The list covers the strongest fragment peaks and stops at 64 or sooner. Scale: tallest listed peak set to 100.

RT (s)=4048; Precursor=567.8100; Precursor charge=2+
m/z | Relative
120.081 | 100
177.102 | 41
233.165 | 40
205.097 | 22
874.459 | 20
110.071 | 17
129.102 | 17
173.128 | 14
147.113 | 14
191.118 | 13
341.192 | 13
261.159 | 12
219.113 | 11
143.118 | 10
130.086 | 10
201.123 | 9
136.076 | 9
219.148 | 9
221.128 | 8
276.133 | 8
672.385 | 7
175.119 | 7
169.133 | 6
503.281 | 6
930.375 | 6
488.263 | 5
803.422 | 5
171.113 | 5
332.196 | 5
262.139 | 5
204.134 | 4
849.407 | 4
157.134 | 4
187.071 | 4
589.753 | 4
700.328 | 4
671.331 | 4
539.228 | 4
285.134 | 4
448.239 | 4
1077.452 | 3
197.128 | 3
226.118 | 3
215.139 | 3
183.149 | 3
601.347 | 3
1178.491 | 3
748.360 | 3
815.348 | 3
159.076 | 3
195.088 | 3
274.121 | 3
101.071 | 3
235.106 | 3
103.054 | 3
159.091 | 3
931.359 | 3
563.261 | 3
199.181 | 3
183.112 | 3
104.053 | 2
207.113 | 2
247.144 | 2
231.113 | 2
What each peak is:
  147.113 y_1
  204.134 y_2
  341.192 y_3
  488.263 y_4
  601.347 y_5
  672.385 y_6
  803.422 y_7
  874.459 y_8
  261.159 b_2
  332.196 b_3
  129.102 y_1-H2O
  130.086 y_1-NH3
  233.165 a_2
  195.088 int. HG
  274.121 int. AMA
  285.134 int. FH
  104.053 imm. M
  110.071 imm. H
  120.081 imm. F
Likeliest peptide: FIAMALFHGK
Reliability: very high
Modifications: none
Monoisotopic mass: 1133.6056 Da
Precursor mass error: -0.1 ppm
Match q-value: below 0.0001
Precursor neutral mass: 1133.605 Da
Order not shown by the fragments: F1-I2
Apparently also in the isolation window: GFAFVTFDDHDSVDK, charge 3, m/z 567.26; its peaks: b_2 205.097, y_2 262.139, b_3 276.133, y_4 448.239, y_6 700.328, y_7 815.348, y_8 930.375, y_9 1077.452, y_10 1178.491

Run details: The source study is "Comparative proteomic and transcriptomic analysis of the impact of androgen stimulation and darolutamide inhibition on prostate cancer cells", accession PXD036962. Organism(s): Homo sapiens. Recorded for this sample: strain: VCaP; material: prostate cancer cell line. Peptides were generated by digestion with trypsin. Measured on Q Exactive Plus (HCD).